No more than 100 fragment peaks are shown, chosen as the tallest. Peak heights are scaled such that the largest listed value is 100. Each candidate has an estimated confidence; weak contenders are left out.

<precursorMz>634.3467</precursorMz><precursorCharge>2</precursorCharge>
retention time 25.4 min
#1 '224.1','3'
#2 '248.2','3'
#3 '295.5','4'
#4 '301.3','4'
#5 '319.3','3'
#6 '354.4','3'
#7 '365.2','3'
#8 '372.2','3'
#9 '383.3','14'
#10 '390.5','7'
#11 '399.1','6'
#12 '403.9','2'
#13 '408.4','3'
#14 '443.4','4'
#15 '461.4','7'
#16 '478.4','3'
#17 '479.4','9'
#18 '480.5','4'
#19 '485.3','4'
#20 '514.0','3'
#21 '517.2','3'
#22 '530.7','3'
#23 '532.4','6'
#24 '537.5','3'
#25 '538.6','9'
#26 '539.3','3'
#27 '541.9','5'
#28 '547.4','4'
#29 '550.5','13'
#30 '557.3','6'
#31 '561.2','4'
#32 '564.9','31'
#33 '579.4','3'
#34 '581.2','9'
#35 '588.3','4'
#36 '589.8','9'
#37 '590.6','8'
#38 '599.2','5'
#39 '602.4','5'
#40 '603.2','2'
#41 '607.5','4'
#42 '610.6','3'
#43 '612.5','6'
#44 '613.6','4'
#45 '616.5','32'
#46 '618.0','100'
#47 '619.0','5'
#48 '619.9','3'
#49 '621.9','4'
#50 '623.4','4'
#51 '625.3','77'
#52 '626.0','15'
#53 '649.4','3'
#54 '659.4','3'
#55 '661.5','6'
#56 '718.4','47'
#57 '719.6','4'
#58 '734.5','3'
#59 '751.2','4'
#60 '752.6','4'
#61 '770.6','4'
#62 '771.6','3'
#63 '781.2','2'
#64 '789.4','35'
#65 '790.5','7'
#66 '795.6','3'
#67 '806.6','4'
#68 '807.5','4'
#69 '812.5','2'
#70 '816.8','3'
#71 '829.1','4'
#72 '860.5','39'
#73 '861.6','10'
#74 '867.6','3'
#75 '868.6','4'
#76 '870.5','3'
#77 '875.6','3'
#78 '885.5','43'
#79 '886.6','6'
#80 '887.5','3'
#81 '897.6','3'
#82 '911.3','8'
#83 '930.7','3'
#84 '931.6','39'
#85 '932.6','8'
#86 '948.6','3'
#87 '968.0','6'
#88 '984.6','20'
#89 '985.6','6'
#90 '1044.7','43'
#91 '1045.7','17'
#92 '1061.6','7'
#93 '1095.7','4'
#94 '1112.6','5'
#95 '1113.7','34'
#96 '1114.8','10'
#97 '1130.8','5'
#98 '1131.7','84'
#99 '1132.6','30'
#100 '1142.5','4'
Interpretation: K[+8.0142]SLAAAGYDVEK[+8.0142]
How sure: firm
Modified residues: a heavy SILAC label on K1 and a heavy SILAC label on K12
Elemental formula: C43[13C]12H90N10[15N]4O19
Theoretical neutral mass: 1266.6791 Da
Precursor mass error: -0.2 ppm
Intensity explained: 60%
Bond coverage: 11 of 11
Protein match: Histone H1.1 (H1-1, P43275)
Location: 66-77
Organism: Mus musculus
Residues the ladder does not order: none
Matched peaks:
383.3 → y3
661.5 → y5
718.4 → y6
789.4 → y7
860.5 → y8
931.6 → y9
1044.7 → y10
1131.7 → y11
408.4 → b4
479.4 → b5
550.5 → b6
607.5 → b7
770.6 → b8
885.5 → b9
984.6 → b10
1113.7 → b11
319.3 → b3-18
461.4 → b5-18
532.4 → b6-18
752.6 → b8-18
867.6 → b9-18
868.6 → b9-17
1095.7 → b11-18
625.3 → p-18^2
480.5 → b5+i
719.6 → y6+i
790.5 → y7+i
861.6 → y8+i
886.6 → b9+i
932.6 → y9+i
985.6 → b10+i
1045.7 → y10+i
1114.8 → b11+i
1132.6 → y11+i

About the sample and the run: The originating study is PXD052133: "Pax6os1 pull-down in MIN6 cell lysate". Source species: Mus musculus. RNA pull-down to identify proteins binding the lncRNA Pax6os1 in the mouse insulinoma beta cell line MIN6. In vitro transcribed aptamer-tagged Pax6os1 or a control Slc16a1 3' UTR RNA was incubated with heavy or light SILAC-labelled MIN6 lysates respectively, and the eluates were mixed and analysed in two replicate sets. The enzyme used for digestion was trypsin. MS instrument: Orbitrap Fusion | fragmentation: CID. Fragment masses are of low resolution, good to about 0.5 m/z.